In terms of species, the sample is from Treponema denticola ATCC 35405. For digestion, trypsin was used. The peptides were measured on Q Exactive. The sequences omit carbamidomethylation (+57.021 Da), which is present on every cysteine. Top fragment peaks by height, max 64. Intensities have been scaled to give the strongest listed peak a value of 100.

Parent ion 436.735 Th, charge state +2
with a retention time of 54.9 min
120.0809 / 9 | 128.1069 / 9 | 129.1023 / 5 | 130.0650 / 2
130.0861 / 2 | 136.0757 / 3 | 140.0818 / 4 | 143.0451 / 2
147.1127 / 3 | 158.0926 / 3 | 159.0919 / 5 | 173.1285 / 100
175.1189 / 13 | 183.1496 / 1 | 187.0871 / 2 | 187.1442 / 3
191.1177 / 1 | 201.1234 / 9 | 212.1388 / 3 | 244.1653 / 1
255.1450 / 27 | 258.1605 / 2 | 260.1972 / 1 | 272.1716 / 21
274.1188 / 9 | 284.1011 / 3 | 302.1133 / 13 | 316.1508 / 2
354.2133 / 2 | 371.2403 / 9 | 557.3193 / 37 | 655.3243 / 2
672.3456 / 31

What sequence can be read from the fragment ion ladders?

Neutral precursor mass: 871.455 Da, from m/z 436.735 at charge 2+.

y ladder, starting at 19.018 for water plus a proton, read from the C-terminus:
y1 175.1189: +156.1011 = R
y2 272.1716: +97.0527 = P
y3 371.2403: +99.0687 = V
y4 557.3193: +186.0790 = W
y5 672.3456: +115.0263 = D
Final y -> MH+: 200.12 = a gap that could be L/I + S, or T + V

b series, read from the N-terminus, beginning at a proton (1.007):
b2 201.1234: +200.1161 = a gap that could be L/I + S, or T + V
b3 316.1508: +115.0274 = D

So far the sequence reads [gap 200.1161]DWVPR, with masses in place of the unread parts.

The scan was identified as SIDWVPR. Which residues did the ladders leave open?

200.1161 Da is SI, whose residues add up to 200.116.
Calculated mass 871.455 Da; observed 871.455 Da.

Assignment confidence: almost certain, 99%
Explained peaks:
158.0926,y1-NH3+
159.0919,W immonium
173.1285,a2+
175.1189,y1+
201.1234,b2+
255.1450,y2-NH3+
272.1716,y2+
274.1188,internal DW-CO
302.1133,internal DW
316.1508,b3+
354.2133,y3-NH3+
371.2403,y3+
557.3193,y4+
655.3243,y5-NH3+
672.3456,y5+